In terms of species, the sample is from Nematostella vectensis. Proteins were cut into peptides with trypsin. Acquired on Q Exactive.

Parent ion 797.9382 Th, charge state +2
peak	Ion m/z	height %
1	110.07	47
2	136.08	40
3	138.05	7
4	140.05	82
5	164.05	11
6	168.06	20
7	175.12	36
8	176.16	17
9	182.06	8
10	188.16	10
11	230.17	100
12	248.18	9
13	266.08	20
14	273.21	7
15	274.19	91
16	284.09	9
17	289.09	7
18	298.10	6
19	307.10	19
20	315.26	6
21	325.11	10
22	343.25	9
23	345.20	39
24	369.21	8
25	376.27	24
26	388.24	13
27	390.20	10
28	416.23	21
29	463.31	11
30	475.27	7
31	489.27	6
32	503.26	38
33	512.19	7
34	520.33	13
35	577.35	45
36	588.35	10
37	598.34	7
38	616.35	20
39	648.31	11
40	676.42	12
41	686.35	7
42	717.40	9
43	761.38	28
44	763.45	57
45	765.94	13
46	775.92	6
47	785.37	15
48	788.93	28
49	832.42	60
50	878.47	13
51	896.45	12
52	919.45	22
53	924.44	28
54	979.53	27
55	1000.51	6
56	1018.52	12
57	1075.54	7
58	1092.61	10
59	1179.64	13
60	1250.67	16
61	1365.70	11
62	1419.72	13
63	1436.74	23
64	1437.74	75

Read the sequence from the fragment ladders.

At charge 2+, a precursor m/z of 797.9382 gives a neutral mass of 1593.862 Da.

y ions in order from the C-terminus, measured from water plus a proton (19.018):
y1 376.27: +357.25 = K(+229.16)
y2 463.31: +87.04 = S
y3 520.33: +57.02 = G
y4 577.35: +57.02 = G
y5 676.42: +99.07 = V
y6 763.45: +87.03 = S
y7 878.47: +115.02 = D
y8 979.53: +101.06 = T
y9 1092.61: +113.08 = L/I
y10 1179.64: +87.03 = S
y11 1250.67: +71.03 = A
Gap from the last y ion to MH+: 344.20 = D with the terminal +229.16

The b-ion series, read from the N-terminus, with a start of 1.007 (one proton):
b1 345.20: +344.19 = D with the terminal +229.16
b2 416.23: +71.03 = A
b3 503.26: +87.03 = S
b4 616.35: +113.09 = L/I
b5 717.40: +101.05 = T
b6 832.42: +115.02 = D
b7 919.45: +87.03 = S
b8 1018.52: +99.07 = V
b9 1075.54: +57.02 = G
Mass difference, last b ion to MH+ minus H2O: 501.32 = an unassigned stretch

The peptide in the match is (tmt)-DASITDSVGGSK(tmt), at 1593.862 Da by calculation. Telling L from I takes more than these masses.

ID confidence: 99%
Annotation: 230.17 -> tag ion, 832.42 -> b6, 763.45 -> y6, 577.35 -> y4, 345.20 -> b1, 503.26 -> b3, 788.93 -> prec-H2O 2+, 979.53 -> y8, 376.27 -> y1, 919.45 -> b7, 416.23 -> b2, 616.35 -> b4, 1250.67 -> y11, 878.47 -> y7, 388.24 -> a2, 1179.64 -> y10, 520.33 -> y3, 676.42 -> y5, 1018.52 -> b8, 463.31 -> y2, 588.35 -> a4, 1092.61 -> y9, 717.40 -> b5, 1075.54 -> b9, 475.27 -> a3, 598.34 -> b4-H2O, 1000.51 -> b8-H2O